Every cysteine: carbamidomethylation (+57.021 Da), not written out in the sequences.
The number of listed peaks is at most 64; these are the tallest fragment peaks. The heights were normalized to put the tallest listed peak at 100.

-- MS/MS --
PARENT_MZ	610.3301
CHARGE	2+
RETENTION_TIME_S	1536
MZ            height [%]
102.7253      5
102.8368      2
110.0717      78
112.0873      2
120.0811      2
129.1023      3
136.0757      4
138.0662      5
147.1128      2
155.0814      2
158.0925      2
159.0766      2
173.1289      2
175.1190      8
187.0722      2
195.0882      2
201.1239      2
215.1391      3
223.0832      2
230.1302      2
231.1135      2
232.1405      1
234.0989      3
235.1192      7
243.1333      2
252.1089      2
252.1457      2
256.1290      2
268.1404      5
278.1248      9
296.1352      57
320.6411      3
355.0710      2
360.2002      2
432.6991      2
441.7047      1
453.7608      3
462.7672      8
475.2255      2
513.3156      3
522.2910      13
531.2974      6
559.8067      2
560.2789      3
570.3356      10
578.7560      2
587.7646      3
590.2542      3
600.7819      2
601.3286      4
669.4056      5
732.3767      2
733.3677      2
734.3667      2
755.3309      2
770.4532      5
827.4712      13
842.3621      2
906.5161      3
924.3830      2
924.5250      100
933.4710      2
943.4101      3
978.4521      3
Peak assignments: 175.1190 -> y1+, 513.3156 -> y5+, 570.3356 -> y6+, 669.4056 -> y7+, 770.4532 -> y8+, 827.4712 -> y9+, 924.5250 -> y10+, 462.7672 -> y10++, 531.2974 -> y11++, 559.8067 -> y12++, 159.0766 -> b2+, 296.1352 -> b3+, 158.0925 -> y1-NH3+, 906.5161 -> y10-H2O+, 453.7608 -> y10-H2O++, 522.2910 -> y11-H2O++, 278.1248 -> b3-H2O+, 268.1404 -> a3+, 601.3286 -> precursor-H2O++, 155.0814 -> internal-PG, 173.1289 -> internal-TV-CO, 195.0882 -> internal-GH, 201.1239 -> internal-TV, 235.1192 -> internal-HP, 256.1290 -> internal-PGT, 110.0717 -> immonium H, 112.0873 -> immonium R-NH3
Proposed peptide: TGHPGTVGPAGIR
Reliability: 0.99
Monoisotopic mass: 1218.6469 Da
Precursor error: -1.0 ppm
Intensity explained: 80%
Bonds covered: 9 of 12
Source protein: Collagen alpha-2(I) chain (COL1A2, P08123)
Taxon: Homo sapiens
Residues the ladder does not order: P9-I12

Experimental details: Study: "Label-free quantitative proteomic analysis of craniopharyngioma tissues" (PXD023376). The sample was obtained from Homo sapiens. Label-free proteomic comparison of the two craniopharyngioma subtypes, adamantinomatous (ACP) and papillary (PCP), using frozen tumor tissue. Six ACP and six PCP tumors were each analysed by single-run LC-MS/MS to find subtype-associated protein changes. The sample: material: tumor tissue; clinical group: adamantinomatous craniopharyngioma. enzyme=trypsin. For these measurements the instrument was Q Exactive Plus and fragmentation was done by HCD.